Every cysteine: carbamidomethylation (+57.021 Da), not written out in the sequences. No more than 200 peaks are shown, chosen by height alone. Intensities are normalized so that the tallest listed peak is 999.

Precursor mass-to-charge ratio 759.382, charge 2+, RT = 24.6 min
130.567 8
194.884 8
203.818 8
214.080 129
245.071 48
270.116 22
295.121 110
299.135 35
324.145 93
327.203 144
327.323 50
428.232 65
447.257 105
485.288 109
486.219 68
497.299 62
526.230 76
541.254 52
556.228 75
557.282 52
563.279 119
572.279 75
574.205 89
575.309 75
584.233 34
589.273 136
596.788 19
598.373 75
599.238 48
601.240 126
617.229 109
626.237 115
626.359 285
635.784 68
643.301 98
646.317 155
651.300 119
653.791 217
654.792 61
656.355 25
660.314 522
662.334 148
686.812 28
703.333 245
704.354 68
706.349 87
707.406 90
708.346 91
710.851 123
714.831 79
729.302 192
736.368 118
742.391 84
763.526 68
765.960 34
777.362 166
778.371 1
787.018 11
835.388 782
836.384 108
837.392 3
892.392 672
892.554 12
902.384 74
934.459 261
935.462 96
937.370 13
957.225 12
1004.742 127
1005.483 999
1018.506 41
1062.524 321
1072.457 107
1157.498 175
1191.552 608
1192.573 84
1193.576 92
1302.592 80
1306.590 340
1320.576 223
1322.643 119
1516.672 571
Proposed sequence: VVQWLDDSQQATK - 0.99
PTMs: none
Calculated monoisotopic mass: 1516.7522 Da
Matched intensity: 34%
From protein: Heat shock protein 70 (PDIGIT_LOCUS3499, A0A9W4XRU6)
Location: 576-588
Organism: Periconia digitata
Precursor neutral mass: 1516.749 Da
Fragment matches: 327.203 [b3] | 447.257 [y4] | 575.309 [y5] | 626.359 [b5] | 651.300 [y11-H2O++] | 660.314 [y11++] | 662.334 [y6] | 777.362 [y7] | 778.371 [y7 13C] | 892.392 [y8] | 1005.483 [y9] | 1191.552 [y10] | 1302.592 [y11-NH3]
Likely also present: LVDEGAVESNGLMGK (2+, m/z 759.88): 706.349 [y7] | 835.388 [y8] | 934.459 [y9] | 1306.590 [y13]

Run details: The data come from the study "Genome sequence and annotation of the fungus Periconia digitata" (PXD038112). Sample: Periconia digitata. Experimental condition: strain: Y3 (CNCM I-4278); material: mycelium. The peptides result from digestion with trypsin. Instrument = timsTOF Pro.